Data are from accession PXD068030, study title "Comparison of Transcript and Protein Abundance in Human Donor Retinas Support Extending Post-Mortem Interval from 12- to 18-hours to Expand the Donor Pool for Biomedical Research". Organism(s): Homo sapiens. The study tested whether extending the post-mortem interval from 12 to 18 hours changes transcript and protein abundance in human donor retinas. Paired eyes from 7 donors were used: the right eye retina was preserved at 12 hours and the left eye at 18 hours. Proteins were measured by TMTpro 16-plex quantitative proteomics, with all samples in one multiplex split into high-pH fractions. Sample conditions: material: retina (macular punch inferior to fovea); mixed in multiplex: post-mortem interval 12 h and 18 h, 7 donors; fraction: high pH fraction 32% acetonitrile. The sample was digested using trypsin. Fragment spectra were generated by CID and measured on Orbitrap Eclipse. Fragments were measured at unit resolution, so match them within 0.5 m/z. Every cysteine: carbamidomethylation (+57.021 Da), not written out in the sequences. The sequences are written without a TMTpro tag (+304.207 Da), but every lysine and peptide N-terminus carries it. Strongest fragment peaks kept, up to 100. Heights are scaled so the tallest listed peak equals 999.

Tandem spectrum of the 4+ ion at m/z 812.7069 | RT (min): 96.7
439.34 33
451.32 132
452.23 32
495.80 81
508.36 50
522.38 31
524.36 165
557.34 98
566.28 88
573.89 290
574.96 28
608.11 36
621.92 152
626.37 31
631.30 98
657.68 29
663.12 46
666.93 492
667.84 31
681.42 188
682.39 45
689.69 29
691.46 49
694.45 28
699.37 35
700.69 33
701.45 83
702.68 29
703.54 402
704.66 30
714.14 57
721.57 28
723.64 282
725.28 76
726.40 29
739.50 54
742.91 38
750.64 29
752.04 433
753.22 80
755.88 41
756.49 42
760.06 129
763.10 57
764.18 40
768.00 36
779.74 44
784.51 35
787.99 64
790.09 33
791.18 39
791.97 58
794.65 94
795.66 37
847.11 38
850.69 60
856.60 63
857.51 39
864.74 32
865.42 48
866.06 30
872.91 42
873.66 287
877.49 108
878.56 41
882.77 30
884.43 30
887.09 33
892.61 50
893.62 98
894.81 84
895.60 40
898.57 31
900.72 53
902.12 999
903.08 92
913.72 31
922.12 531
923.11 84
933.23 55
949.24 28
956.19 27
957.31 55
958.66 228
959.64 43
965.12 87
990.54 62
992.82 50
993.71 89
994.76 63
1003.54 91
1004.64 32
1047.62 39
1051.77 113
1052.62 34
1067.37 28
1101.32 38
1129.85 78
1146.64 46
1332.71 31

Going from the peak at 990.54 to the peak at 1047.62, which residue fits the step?
Here the gap is 57.08, a match for glycine (G) with its residue mass of 57.02.

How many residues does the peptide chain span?
The peptide has 21 residues.

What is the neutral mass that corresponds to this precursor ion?
Take the m/z, subtract 1.00728, multiply what remains by 4, and you get 3246.798 Da.

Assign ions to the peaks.
- 902.12: y10 2+
- 922.12: b15 2+
- 666.93: b10 2+
- 752.04: b12 2+
- 703.54: y6 2+
- 573.89: b8 2+
- 873.66: y9 2+
- 723.64: b11 2+
- 958.66: y11 2+
- 681.42: y3
- 524.36: b7 2+
- 621.92: y5 2+
- 451.32: y1
- 760.06: y7 2+
- 1051.77: y13 2+
- 877.49: b5
- 631.30: b9 2+
- 557.34: y4 2+
- 1003.54: b16 2+
- 566.28: y2
- 701.45: y13 3+
- 495.80: b6 2+
- 990.54: b6
- 691.46: b4
- 1146.64: b8
- 682.39: y3 M+1
- 878.56: b5 M+1
- 1047.62: b7
- 452.23: y1 M+1
- 1332.71: b10

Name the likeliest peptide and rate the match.
GTDLWLGVDALGLNIYEKDDK (prob. 0.99)

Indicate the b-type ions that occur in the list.
b4, b5, b6, b7, b8, b9, b10, b11, b12, b15 and b16.

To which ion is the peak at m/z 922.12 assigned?
m/z 922.12, ion b15 2+, the first 15 residues (GTDLWLGVDALGLNI), charge 2+.

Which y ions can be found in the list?
y1, y2, y3, y4, y5, y6, y7, y9, y10, y11 and y13.

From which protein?
Ezrin (EZR, P15311), residues 213 to 233.